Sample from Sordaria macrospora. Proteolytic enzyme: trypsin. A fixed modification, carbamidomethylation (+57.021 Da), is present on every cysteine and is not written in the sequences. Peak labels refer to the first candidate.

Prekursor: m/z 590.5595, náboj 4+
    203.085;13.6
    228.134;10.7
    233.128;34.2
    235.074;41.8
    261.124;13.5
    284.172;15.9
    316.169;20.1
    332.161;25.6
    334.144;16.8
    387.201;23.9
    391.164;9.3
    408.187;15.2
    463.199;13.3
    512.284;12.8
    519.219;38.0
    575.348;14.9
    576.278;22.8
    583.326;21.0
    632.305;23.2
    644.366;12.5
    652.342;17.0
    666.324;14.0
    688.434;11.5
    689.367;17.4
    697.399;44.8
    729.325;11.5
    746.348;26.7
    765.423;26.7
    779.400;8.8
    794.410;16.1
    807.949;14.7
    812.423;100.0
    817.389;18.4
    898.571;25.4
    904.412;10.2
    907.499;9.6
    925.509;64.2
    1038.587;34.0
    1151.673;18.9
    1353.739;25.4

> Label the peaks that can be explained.
284.172 = y2+ +HK | 512.284 = y4+ +EV | 697.399 = y6+ +GK | 812.423 = y7+ +N(deam) | 925.509 = y8+ +L | 1038.587 = y9+ +L | 1151.673 = y10+ +L | 1353.739 = y12+ +AM | 235.074 = b2+ +SM(ox) | 334.144 = b3+ +V | 391.164 = b4+ +G | 519.219 = b5+ +Q | 632.305 = b6+ +L | 746.348 = b7+ +N | 794.410 = y7-H2O+ | 907.499 = y8-H2O+ | 729.325 = b7-NH3+ | 779.400 = b8-CH4SO+ | 203.085 = int. AM | 228.134 = int. LN | 233.128 = int. PY-CO | 261.124 = int. PY | 316.169 = int. AML | 332.161 = int. PYA | 463.199 = int. PYAM | 689.367 = int. PYAMLL

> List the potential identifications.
{"SM(ox)VGQLNPYAMLLLN(deam)GKEVHK": 0.99}

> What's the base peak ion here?
m/z 812.423: y7+, the last 7 residues (NGKEVHK), charge 1+.

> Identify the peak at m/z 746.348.
m/z 746.348 represents b7+, namely the first 7 residues (SMVGQLN), charge 1+.

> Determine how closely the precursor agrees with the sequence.
Taking 590.5592 as the calculated m/z, the error equals +0.6 ppm.

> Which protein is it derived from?
Tricalbin (SMACR_02980, A0A8S8ZX74), residues 591 to 611.